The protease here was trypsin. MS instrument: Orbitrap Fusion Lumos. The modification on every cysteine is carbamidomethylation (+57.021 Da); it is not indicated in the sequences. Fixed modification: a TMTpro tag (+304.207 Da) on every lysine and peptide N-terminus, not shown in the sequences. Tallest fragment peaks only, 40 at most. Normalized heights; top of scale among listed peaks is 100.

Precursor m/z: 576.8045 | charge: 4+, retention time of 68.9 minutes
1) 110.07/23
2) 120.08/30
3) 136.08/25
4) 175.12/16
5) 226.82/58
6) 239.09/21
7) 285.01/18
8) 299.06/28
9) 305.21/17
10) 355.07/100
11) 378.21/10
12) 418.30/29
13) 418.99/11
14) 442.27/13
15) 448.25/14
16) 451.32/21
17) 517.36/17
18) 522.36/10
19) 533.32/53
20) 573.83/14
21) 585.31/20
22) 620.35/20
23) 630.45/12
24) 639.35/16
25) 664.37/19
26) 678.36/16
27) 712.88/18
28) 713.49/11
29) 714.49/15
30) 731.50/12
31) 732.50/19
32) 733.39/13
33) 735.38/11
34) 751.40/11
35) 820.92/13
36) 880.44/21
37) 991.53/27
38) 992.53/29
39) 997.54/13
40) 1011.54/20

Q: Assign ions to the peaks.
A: 175.12 is y1 +R, 448.25 is y4 +SVS, 585.31 is y5 +H, 573.83 is y7++ +EK, 639.35 is y8++ +M, 712.88 is y9++ +F, 820.92 is y11++ +SE, 418.30 is b1 +I, 533.32 is b2 +D, 664.37 is b3 +M, 751.40 is b4 +S, 880.44 is b5 +E, 733.39 is b4-H2O, 110.07 is immonium H, 120.08 is immonium F, 305.21 is whole tag

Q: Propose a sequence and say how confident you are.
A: {"IDMSEFMEKHSVSR": 0.99}

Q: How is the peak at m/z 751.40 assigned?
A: m/z 751.40 represents b4, namely the first 4 residues (IDMS), charge 1+.